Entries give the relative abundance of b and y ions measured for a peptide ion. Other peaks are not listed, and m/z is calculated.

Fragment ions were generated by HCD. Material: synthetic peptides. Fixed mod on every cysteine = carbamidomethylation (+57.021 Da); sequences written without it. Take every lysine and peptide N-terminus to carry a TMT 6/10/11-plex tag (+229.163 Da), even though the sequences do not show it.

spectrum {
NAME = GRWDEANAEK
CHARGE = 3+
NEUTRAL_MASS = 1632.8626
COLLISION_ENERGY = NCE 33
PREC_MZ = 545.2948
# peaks
    mz 372.703 intens 1000 (b4(2+))
    mz 376.276 intens 350 (y1)
    mz 505.318 intens 280 (y2)
    mz 437.224 intens 240 (b5(2+))
    mz 529.764 intens 220 (b7(2+))
    mz 576.355 intens 220 (y3)
    mz 890.478 intens 210 (y6)
    mz 690.398 intens 160 (y4)
    mz 565.283 intens 130 (b8(2+))
    mz 761.435 intens 130 (y5)
    mz 629.804 intens 110 (b9(2+))
    mz 472.743 intens 90 (b6(2+))
    mz 222.150 intens 50 (b2(2+))
    mz 744.399 intens 50 (b4)
    mz 873.442 intens 30 (b5)
    mz 315.190 intens 20 (b3(2+))
    mz 1005.505 intens 20 (y7)
    mz 288.681 intens 10 (y3(2+))
}

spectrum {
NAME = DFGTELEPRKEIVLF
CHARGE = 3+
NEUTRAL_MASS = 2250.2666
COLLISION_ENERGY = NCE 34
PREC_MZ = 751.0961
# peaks
    mz 615.892 intens 1000 (y8(2+))
    mz 1021.504 intens 310 (b7)
    mz 779.377 intens 240 (b5)
    mz 345.197 intens 170 (b1)
    mz 736.956 intens 150 (y10(2+))
    mz 954.046 intens 130 (y14(2+))
    mz 892.461 intens 120 (b6)
    mz 880.983 intens 60 (b11(2+))
    mz 279.170 intens 50 (y2)
    mz 880.511 intens 50 (y13(2+))
    mz 166.086 intens 40 (y1)
    mz 492.266 intens 40 (b2)
    mz 650.335 intens 40 (b4)
    mz 937.525 intens 40 (b12(2+))
    mz 987.059 intens 40 (b13(2+))
    mz 549.287 intens 30 (b3)
    mz 637.833 intens 20 (b9(2+))
    mz 680.414 intens 20 (y9(2+))
    mz 977.623 intens 20 (y6)
    mz 1230.777 intens 20 (y8)
    mz 801.477 intens 10 (y11(2+))
}

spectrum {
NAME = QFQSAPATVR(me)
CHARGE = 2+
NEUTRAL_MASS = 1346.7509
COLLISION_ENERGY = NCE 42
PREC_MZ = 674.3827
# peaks
    mz 189.135 intens 1000 (y1)
    mz 358.229 intens 670 (b1)
    mz 791.425 intens 250 (b5)
    mz 720.388 intens 210 (b4)
    mz 505.297 intens 180 (b2)
    mz 633.356 intens 170 (b3)
    mz 557.341 intens 100 (y5)
    mz 715.410 intens 90 (y7)
    mz 990.537 intens 90 (y9)
    mz 288.203 intens 70 (y2)
    mz 628.378 intens 50 (y6)
    mz 843.468 intens 50 (y8)
    mz 959.515 intens 50 (b7)
    mz 389.251 intens 30 (y3)
    mz 422.238 intens 20 (y8(2+))
    mz 460.288 intens 20 (y4)
    mz 1060.562 intens 20 (b8)
    mz 888.478 intens 10 (b6)
}

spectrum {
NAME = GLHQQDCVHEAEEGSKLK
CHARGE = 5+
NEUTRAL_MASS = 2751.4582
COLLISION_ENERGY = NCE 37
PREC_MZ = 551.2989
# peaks
    mz 660.400 intens 1000 (y8(2+))
    mz 400.276 intens 720 (b2)
    mz 495.839 intens 700 (y5(2+))
    mz 624.882 intens 620 (y7(2+))
    mz 537.335 intens 610 (b3)
    mz 560.361 intens 590 (y6(2+))
    mz 724.922 intens 540 (y9(2+))
    mz 534.758 intens 530 (b7(2+))
    mz 454.743 intens 330 (b6(2+))
    mz 478.565 intens 300 (b10(3+))
    mz 333.200 intens 290 (b4(2+))
    mz 435.550 intens 270 (b9(3+))
    mz 584.293 intens 260 (b8(2+))
    mz 376.276 intens 220 (y1)
    mz 269.171 intens 190 (b3(2+))
    mz 529.303 intens 190 (y10(3+))
    mz 793.452 intens 180 (b5)
    mz 397.230 intens 160 (b5(2+))
    mz 287.192 intens 150 (b1)
    mz 489.360 intens 150 (y2)
    mz 502.244 intens 120 (b11(3+))
    mz 467.328 intens 110 (y4(2+))
    mz 665.393 intens 100 (b4)
    mz 423.812 intens 90 (y3(2+))
    mz 652.822 intens 90 (b9(2+))
    mz 654.012 intens 70 (y13(3+))
    mz 615.670 intens 60 (y12(3+))
    mz 545.258 intens 50 (b12(3+))
    mz 696.698 intens 50 (y14(3+))
    mz 717.343 intens 30 (b10(2+))
    mz 1167.578 intens 30 (b8)
    mz 739.384 intens 20 (y15(3+))
    mz 752.862 intens 20 (b11(2+))
    mz 817.383 intens 20 (b12(2+))
    mz 842.985 intens 20 (y11(2+))
    mz 908.479 intens 20 (b6)
    mz 1068.509 intens 10 (b7)
}

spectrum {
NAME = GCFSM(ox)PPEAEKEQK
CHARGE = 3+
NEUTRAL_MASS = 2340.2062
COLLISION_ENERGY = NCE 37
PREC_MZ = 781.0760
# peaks
    mz 757.435 intens 1000 (y9(2+))
    mz 681.323 intens 510 (b4)
    mz 595.861 intens 400 (y6(2+))
    mz 495.821 intens 340 (y4(2+))
    mz 504.334 intens 280 (y2)
    mz 376.276 intens 260 (y1)
    mz 708.909 intens 260 (y8(2+))
    mz 447.222 intens 250 (b2)
    mz 594.291 intens 230 (b3)
    mz 828.358 intens 230 (b5)
    mz 633.377 intens 200 (y3)
    mz 1513.863 intens 160 (y9)
    mz 287.192 intens 150 (b1)
    mz 1416.810 intens 110 (y8)
    mz 560.342 intens 100 (y5(2+))
    mz 990.635 intens 90 (y4)
    mz 1190.714 intens 80 (y6)
    mz 1119.677 intens 60 (y5)
    mz 983.476 intens 50 (b13(2+))
    mz 660.382 intens 40 (y7(2+))
    mz 874.469 intens 40 (y11(2+))
    mz 919.447 intens 30 (b12(2+))
    mz 1319.757 intens 30 (y7)
    mz 1965.945 intens 30 (b13)
    mz 830.953 intens 20 (y10(2+))
    mz 854.926 intens 20 (b11(2+))
    mz 948.003 intens 20 (y12(2+))
    mz 1151.506 intens 20 (b8)
    mz 1351.586 intens 10 (b10)
}

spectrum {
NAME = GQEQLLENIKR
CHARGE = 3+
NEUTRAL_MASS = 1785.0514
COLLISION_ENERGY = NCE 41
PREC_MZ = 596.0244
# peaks
    mz 672.351 intens 1000 (b4)
    mz 175.119 intens 730 (y1)
    mz 544.293 intens 670 (b3)
    mz 415.250 intens 490 (b2)
    mz 785.435 intens 470 (b5)
    mz 380.256 intens 420 (y4(2+))
    mz 287.192 intens 230 (b1)
    mz 806.477 intens 210 (b10(2+))
    mz 898.520 intens 150 (b6)
    mz 1001.630 intens 150 (y6)
    mz 888.546 intens 130 (y5)
    mz 621.890 intens 110 (y8(2+))
    mz 759.504 intens 110 (y4)
    mz 1027.562 intens 110 (b7)
    mz 1114.715 intens 90 (y7)
    mz 1141.605 intens 90 (b8)
    mz 686.411 intens 80 (y9(2+))
    mz 501.319 intens 70 (y6(2+))
    mz 532.377 intens 70 (y2)
    mz 557.861 intens 70 (y7(2+))
    mz 444.777 intens 60 (y5(2+))
    mz 323.234 intens 50 (y3(2+))
    mz 750.441 intens 50 (y10(2+))
    mz 266.692 intens 40 (y2(2+))
    mz 1242.773 intens 40 (y8)
    mz 645.461 intens 30 (y3)
    mz 1254.689 intens 30 (b9)
    mz 1371.816 intens 30 (y9)
}

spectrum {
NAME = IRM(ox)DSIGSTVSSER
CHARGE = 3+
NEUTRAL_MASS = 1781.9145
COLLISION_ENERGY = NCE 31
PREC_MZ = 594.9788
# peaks
    mz 381.212 intens 1000 (b4(2+))
    mz 1022.511 intens 857 (y10)
    mz 822.395 intens 571 (y8)
    mz 175.119 intens 428 (y1)
    mz 478.226 intens 286 (y4)
    mz 804.909 intens 286 (b13(2+))
    mz 424.729 intens 143 (b5(2+))
    mz 577.294 intens 143 (y5)
    mz 765.374 intens 143 (y7)
}

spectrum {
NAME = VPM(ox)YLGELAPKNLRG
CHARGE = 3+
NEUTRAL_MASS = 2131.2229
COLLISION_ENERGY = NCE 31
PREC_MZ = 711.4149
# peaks
    mz 329.239 intens 1000 (b1)
    mz 902.503 intens 583 (y14(2+))
    mz 549.353 intens 250 (y8(2+))
    mz 913.578 intens 167 (y6)
    mz 457.293 intens 83 (y6(2+))
    mz 492.811 intens 83 (y7(2+))
    mz 780.459 intens 83 (y12(2+))
}

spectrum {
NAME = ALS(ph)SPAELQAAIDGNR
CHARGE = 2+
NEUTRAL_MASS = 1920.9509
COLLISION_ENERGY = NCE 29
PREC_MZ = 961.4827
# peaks
    mz 346.183 intens 1000 (y3)
    mz 301.207 intens 260 (b1)
    mz 414.291 intens 260 (b2)
    mz 1254.644 intens 220 (y12)
    mz 1341.676 intens 210 (y13)
    mz 175.119 intens 130 (y1)
    mz 957.511 intens 130 (y9)
    mz 461.210 intens 80 (y4)
    mz 1576.782 intens 80 (b13)
    mz 645.331 intens 70 (y6)
    mz 716.369 intens 70 (y7)
    mz 844.427 intens 70 (y8)
    mz 965.454 intens 60 (b7)
    mz 574.294 intens 50 (y5)
    mz 668.322 intens 50 (b4)
    mz 1461.755 intens 40 (b12)
    mz 1078.538 intens 30 (b8)
    mz 1206.597 intens 30 (b9)
    mz 1277.634 intens 30 (b10)
    mz 581.290 intens 20 (b3)
    mz 1086.554 intens 20 (y10)
    mz 1348.671 intens 20 (b11)
    mz 1508.674 intens 20 (y14)
}

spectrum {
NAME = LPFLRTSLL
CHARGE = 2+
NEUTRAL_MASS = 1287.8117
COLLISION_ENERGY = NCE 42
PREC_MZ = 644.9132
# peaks
    mz 946.572 intens 1000 (y8)
    mz 343.254 intens 920 (b1)
    mz 587.375 intens 510 (b3)
    mz 700.460 intens 200 (b4)
    mz 428.784 intens 110 (b5(2+))
    mz 245.186 intens 70 (y2)
    mz 522.824 intens 70 (b7(2+))
    mz 589.367 intens 70 (y5)
    mz 702.451 intens 70 (y6)
    mz 849.519 intens 60 (y7)
    mz 579.366 intens 50 (b8(2+))
    mz 132.102 intens 40 (y1)
    mz 440.307 intens 40 (b2)
    mz 479.308 intens 20 (b6(2+))
}

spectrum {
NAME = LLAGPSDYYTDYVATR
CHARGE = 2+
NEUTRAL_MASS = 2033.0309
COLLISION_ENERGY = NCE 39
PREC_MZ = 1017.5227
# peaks
    mz 343.254 intens 1000 (b1)
    mz 609.336 intens 830 (y5)
    mz 456.338 intens 760 (b2)
    mz 527.375 intens 440 (b3)
    mz 883.509 intens 300 (b7)
    mz 175.119 intens 280 (y1)
    mz 1151.537 intens 260 (y9)
    mz 584.397 intens 240 (b4)
    mz 1046.572 intens 120 (b8)
    mz 347.204 intens 90 (y3)
    mz 1507.670 intens 90 (y13)
    mz 1578.707 intens 70 (y14)
    mz 446.272 intens 60 (y4)
    mz 1450.649 intens 60 (y12)
    mz 276.167 intens 50 (y2)
    mz 724.362 intens 50 (y6)
    mz 825.410 intens 50 (y7)
    mz 988.473 intens 50 (y8)
    mz 1425.710 intens 50 (b11)
    mz 1691.791 intens 40 (y15)
    mz 768.482 intens 30 (b6)
    mz 1266.564 intens 30 (y10)
    mz 1209.635 intens 20 (b9)
    mz 1353.596 intens 10 (y11)
}

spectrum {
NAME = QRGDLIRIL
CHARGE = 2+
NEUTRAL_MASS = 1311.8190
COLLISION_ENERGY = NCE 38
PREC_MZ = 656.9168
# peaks
    mz 534.827 intens 1000 (b7(2+))
    mz 627.455 intens 746 (y5)
    mz 686.378 intens 746 (b4)
    mz 343.693 intens 291 (b4(2+))
    mz 591.369 intens 255 (b8(2+))
    mz 799.504 intens 218 (y7)
    mz 400.235 intens 109 (b5(2+))
    mz 401.287 intens 109 (y3)
    mz 456.777 intens 109 (b6(2+))
    mz 245.186 intens 91 (y2)
    mz 912.546 intens 91 (b6)
    mz 358.229 intens 73 (b1)
    mz 571.351 intens 55 (b3)
    mz 132.102 intens 36 (y1)
    mz 478.306 intens 36 (y8(2+))
    mz 742.482 intens 36 (y6)
    mz 955.605 intens 36 (y8)
}

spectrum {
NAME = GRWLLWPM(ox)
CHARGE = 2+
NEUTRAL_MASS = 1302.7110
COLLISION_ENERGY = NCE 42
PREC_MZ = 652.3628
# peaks
    mz 263.106 intens 1000 (y2)
    mz 428.274 intens 489 (b5(2+))
    mz 855.540 intens 456 (b5)
    mz 166.053 intens 433 (y1)
    mz 371.732 intens 344 (b4(2+))
    mz 742.456 intens 322 (b4)
    mz 443.293 intens 267 (b2)
    mz 521.313 intens 256 (b6(2+))
    mz 629.372 intens 122 (b3)
    mz 1041.620 intens 111 (b6)
    mz 287.192 intens 44 (b1)
    mz 569.840 intens 44 (b7(2+))
}